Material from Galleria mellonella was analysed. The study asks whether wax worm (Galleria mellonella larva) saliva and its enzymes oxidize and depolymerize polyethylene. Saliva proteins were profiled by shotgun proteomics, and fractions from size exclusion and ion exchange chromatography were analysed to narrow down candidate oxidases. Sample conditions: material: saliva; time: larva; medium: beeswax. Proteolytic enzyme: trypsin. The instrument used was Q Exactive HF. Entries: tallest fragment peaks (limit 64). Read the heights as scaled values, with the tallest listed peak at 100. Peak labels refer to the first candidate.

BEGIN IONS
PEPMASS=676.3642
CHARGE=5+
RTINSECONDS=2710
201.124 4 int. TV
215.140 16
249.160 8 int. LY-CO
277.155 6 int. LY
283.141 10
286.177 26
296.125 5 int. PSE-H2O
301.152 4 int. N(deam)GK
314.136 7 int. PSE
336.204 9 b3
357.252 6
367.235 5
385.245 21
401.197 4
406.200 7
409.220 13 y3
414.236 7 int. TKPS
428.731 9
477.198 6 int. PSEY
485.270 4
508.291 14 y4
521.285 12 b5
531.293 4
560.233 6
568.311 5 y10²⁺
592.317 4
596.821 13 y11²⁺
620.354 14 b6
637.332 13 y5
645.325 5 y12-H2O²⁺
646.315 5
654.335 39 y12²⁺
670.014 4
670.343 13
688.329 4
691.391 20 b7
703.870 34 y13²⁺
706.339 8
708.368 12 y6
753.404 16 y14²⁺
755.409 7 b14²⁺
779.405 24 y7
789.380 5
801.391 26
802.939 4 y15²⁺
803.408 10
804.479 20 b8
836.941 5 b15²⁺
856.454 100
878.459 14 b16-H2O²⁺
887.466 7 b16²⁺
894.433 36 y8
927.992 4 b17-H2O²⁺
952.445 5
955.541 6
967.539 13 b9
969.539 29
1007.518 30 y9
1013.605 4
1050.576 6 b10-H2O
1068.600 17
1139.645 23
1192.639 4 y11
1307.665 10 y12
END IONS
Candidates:
1. VVHGQVALYTKPSEYTVVVN(deam)GKLDAAEVYAR (prob. 99%)
Monoisotopic mass: 3376.7667 Da
Precursor mass error: +5.3 ppm
Share of listed intensity explained: 54%
Cleavages seen: 21 of 30
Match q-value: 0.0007
Organism: Galleria mellonella
Residues the ladder does not order: V1-H3, G4-Q5, T10-E14, Y29-R31